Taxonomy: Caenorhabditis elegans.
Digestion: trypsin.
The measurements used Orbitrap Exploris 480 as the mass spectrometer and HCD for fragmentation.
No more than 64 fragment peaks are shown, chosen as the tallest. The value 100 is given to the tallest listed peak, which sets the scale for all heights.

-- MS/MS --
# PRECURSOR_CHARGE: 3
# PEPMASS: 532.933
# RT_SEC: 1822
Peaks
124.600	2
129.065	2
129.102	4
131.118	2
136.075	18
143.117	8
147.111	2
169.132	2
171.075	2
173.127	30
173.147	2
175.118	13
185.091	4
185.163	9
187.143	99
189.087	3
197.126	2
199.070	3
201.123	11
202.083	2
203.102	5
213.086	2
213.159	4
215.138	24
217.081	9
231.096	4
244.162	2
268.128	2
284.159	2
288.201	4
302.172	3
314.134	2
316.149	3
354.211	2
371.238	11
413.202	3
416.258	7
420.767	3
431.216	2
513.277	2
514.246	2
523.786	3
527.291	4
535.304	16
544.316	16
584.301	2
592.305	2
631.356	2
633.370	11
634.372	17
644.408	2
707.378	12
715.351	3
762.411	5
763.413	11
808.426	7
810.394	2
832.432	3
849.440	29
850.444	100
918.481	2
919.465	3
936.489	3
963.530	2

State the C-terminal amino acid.
That is arginine (R).

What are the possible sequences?
SLETTEQTYQQLR (98%)

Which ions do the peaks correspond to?
175.12  y1
288.20  y2
416.26  y3
544.32  y4
707.38  y5
808.43  y6
936.49  y7
201.12  b2
431.22  b4
527.29  y4-NH3
918.48  y7-H2O
919.47  y7-NH3
413.20  b4-H2O
514.25  b5-H2O
173.13  a2
302.17  a3
136.08  immonium Y

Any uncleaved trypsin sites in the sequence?
Zero.

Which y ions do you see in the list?
y1, y2, y3, y4, y5, y6 and y7.